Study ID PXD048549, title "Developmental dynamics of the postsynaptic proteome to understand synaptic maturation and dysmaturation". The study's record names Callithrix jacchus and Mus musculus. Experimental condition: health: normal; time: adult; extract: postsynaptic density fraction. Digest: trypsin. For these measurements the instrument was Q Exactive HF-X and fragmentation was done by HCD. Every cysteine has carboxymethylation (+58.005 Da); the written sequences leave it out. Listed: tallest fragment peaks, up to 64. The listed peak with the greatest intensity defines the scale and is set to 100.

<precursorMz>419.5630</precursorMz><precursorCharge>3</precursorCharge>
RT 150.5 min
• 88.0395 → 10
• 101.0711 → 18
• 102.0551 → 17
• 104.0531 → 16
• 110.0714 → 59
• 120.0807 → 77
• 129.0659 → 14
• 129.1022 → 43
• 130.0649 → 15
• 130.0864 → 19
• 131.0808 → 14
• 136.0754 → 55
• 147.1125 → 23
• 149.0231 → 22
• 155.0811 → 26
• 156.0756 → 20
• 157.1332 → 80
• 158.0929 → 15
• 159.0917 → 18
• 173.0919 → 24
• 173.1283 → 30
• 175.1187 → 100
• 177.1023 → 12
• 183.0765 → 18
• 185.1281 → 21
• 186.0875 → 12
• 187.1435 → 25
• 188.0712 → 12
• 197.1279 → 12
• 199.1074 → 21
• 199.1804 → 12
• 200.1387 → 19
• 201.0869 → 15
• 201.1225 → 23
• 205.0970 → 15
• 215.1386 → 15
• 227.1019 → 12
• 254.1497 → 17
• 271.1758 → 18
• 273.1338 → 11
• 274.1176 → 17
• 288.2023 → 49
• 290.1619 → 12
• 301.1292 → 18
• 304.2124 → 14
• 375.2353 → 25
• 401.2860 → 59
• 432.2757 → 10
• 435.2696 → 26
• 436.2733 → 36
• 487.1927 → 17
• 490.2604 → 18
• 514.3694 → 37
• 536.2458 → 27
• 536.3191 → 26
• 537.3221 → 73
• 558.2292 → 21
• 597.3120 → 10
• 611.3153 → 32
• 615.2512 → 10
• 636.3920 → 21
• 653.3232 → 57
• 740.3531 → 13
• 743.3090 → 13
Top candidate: HYEGAGQILIR
ID confidence: 0.99
Modifications: none | Precursor mass error: -0.1 ppm | Backbone bonds with an ion: 8 of 10 | Observed mass: 1255.667 Da
Peak labels:
• 88.0395 → 10 "n/a"
• 101.0711 → 18 "imm(Q)"
• 102.0551 → 17 "imm(E)"
• 104.0531 → 16 "n/a"
• 110.0714 → 59 "imm(H)"
• 120.0807 → 77 "n/a"
• 129.0659 → 14 "n/a"
• 129.1022 → 43 "n/a"
• 130.0649 → 15 "n/a"
• 130.0864 → 19 "n/a"
• 131.0808 → 14 "n/a"
• 136.0754 → 55 "imm(Y)"
• 147.1125 → 23 "n/a"
• 149.0231 → 22 "n/a"
• 155.0811 → 26 "n/a"
• 156.0756 → 20 "n/a"
• 157.1332 → 80 "n/a"
• 158.0929 → 15 "y1-17"
• 159.0917 → 18 "n/a"
• 173.0919 → 24 "n/a"
• 173.1283 → 30 "n/a"
• 175.1187 → 100 "y1"
• 177.1023 → 12 "n/a"
• 183.0765 → 18 "n/a"
• 185.1281 → 21 "n/a"
• 186.0875 → 12 "internal GAG"
• 187.1435 → 25 "n/a"
• 188.0712 → 12 "n/a"
• 197.1279 → 12 "n/a"
• 199.1074 → 21 "n/a"
• 199.1804 → 12 "n/a"
• 200.1387 → 19 "n/a"
• 201.0869 → 15 "n/a"
• 201.1225 → 23 "n/a"
• 205.0970 → 15 "n/a"
• 215.1386 → 15 "n/a"
• 227.1019 → 12 "n/a"
• 254.1497 → 17 "n/a"
• 271.1758 → 18 "y2-17"
• 273.1338 → 11 "a2"
• 274.1176 → 17 "n/a"
• 288.2023 → 49 "y2"
• 290.1619 → 12 "n/a"
• 301.1292 → 18 "b2"
• 304.2124 → 14 "n/a"
• 375.2353 → 25 "n/a"
• 401.2860 → 59 "y3"
• 432.2757 → 10 "n/a"
• 435.2696 → 26 "n/a"
• 436.2733 → 36 "n/a"
• 487.1927 → 17 "b4"
• 490.2604 → 18 "n/a"
• 514.3694 → 37 "y4"
• 536.2458 → 27 "n/a"
• 536.3191 → 26 "n/a"
• 537.3221 → 73 "n/a"
• 558.2292 → 21 "b5"
• 597.3120 → 10 "n/a"
• 611.3153 → 32 "n/a"
• 615.2512 → 10 "b6"
• 636.3920 → 21 "n/a"
• 653.3232 → 57 "n/a"
• 740.3531 → 13 "n/a"
• 743.3090 → 13 "b7"